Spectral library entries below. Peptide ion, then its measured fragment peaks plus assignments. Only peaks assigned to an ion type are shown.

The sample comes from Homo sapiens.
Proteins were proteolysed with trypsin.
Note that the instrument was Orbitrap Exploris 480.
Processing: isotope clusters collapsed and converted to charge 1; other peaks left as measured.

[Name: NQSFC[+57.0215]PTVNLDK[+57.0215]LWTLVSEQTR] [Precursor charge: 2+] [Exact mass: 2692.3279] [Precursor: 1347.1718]
m/z       intensità assegnazione
-----------------------------
2693.360  100       prec
2057.113  26        y17
1119.584  8         y9
2451.251  8         y20
620.308   7         y5
1759.944  6         y14
933.505   5         y8
1417.784  5         y11
2217.147  4         y18
2364.215  4         y19
1232.666  4         y10
1574.768  4         b13
1532.813  4         y12
2074.056  4         b17
719.371   4         y6
243.110   3         b2
832.455   3         y7
1859.008  3         y15
459.199   3         b4-H2O
637.242   2         b5
1109.084  2         y18++
1974.983  2         b16
1546.768  2         a13
1645.902  2         y13
312.131   1         b3-H2O
404.226   1         y3
1276.570  1         b11
917.392   1         b8-NH3
1338.184  1         prec-H2O++
330.142   1         b3
1960.050  1         y16
2040.084  1         y17-NH3
1161.546  1         b10
END
How sure: good

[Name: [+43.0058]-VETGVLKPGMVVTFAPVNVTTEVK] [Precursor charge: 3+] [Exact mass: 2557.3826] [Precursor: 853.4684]
m/z       intensità assegnazione
-----------------------------
986.556   100       y9
1057.592  26        y10
1336.735  22        b13-H2O
1204.662  19        y11
1305.711  19        y12
1154.628  14        b11
529.263   14        b5
1354.746  10        b13
1055.563  9         b10
430.195   8         b4
412.184   8         b4-H2O
790.435   8         y7
642.348   7         b6
272.125   6         b2
1253.699  6         b12
2287.289  5         y22
373.173   4         b3
249.124   4         TF internal
1404.780  4         y13
1483.796  4         b14-H2O
1572.857  3         b15
221.129   3         TF-CO internal
2416.324  3         y23
484.262   3         PGMVV internal
2186.246  3         y21
889.502   3         y8
2129.217  3         y20
320.162   2         TFA internal
201.125   2         VT internal
2030.143  2         y19
385.191   2         PGMV internal
246.182   2         y2
476.273   2         y4
311.173   2         PVN internal
197.129   2         PV internal
585.307   2         PGMVVT internal
END
How sure: good